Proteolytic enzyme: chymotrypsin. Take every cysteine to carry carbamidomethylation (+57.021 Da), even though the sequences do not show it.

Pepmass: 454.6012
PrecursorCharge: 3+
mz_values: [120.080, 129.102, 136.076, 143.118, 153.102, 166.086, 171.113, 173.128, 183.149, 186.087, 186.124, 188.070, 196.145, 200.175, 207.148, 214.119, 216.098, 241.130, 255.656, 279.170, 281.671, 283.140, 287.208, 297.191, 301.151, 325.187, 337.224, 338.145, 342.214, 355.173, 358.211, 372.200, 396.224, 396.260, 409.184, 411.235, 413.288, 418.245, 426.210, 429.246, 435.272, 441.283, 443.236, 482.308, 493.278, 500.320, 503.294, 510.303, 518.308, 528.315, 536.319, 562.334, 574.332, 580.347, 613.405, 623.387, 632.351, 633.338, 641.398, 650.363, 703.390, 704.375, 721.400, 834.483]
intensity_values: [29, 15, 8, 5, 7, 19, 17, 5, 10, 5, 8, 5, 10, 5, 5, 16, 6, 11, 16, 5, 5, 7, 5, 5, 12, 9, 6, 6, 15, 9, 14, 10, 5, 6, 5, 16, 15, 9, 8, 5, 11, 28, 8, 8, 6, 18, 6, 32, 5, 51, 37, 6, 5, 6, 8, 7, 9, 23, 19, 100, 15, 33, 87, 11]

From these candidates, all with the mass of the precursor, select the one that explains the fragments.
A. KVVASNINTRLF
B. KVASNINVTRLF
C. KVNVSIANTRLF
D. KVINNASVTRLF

C: KVNVSIANTRLF. Matched b and y ion counts: 5 for A, 4 for B, 11 for C and 4 for D.

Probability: 99%
Annotation:
  120.080 imm(F)
  166.086 y1
  186.087 AN internal
  186.124 VN-CO internal
  200.175 a2
  214.119 VN internal
  216.098 NT internal
  255.656 b5-H2O^2+
  279.170 y2
  283.140 NVS-H2O internal
  301.151 NVS internal
  325.187 b3-NH3
  342.214 b3
  372.200 NTR internal
  413.288 a4
  418.245 y3-NH3
  435.272 y3
  441.283 b4
  443.236 ANTR internal
  500.320 a5
  510.303 b5-H2O
  518.308 y4-H2O
  528.315 b5
  536.319 y4
  613.405 a6
  623.387 b6-H2O
  632.351 y5-H2O
  633.338 y5-NH3
  641.398 b6
  650.363 y5
  703.390 y6-H2O
  704.375 y6-NH3
  721.400 y6
  834.483 y7